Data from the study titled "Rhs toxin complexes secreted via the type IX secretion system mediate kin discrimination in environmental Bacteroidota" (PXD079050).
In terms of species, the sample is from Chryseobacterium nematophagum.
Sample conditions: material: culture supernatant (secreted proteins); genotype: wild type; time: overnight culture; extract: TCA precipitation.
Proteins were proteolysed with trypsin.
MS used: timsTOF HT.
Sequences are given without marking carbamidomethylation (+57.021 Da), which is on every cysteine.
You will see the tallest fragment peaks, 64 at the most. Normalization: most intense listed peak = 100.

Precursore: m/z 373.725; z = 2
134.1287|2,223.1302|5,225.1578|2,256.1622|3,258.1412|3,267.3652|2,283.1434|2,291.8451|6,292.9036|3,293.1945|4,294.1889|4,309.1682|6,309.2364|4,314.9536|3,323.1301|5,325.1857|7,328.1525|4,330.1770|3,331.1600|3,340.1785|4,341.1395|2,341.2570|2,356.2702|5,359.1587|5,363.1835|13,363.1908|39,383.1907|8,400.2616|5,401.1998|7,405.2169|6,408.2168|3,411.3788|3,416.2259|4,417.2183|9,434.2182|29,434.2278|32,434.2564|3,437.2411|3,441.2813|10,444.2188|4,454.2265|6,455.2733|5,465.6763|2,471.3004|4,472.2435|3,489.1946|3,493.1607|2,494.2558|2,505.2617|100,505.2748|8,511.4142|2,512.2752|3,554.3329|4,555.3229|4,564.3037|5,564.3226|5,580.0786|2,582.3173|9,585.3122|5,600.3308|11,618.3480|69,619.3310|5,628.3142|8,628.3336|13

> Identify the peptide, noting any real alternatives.
KLAASEK (fairly confident, 95%)

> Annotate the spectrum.
y(5) at 505.2617, y(6) at 618.3480, y(3) at 363.1908, y(4) at 434.2278, b(6) at 600.3308, b(6)-H2O at 582.3173, internal AASE at 359.1587, b(5) at 471.3004, y(2)-H2O at 258.1412, b(2)-NH3 at 225.1578

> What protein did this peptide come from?
T9SS C-terminal target domain-containing protein (D1632_11050, A0A3M7LD22), residues 66 to 72 (shared; other genes: 1).

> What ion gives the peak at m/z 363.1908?
Assignment for m/z 363.1908: y(3), i.e. the last 3 residues (SEK), charge 1+.

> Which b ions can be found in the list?
b5 and b6.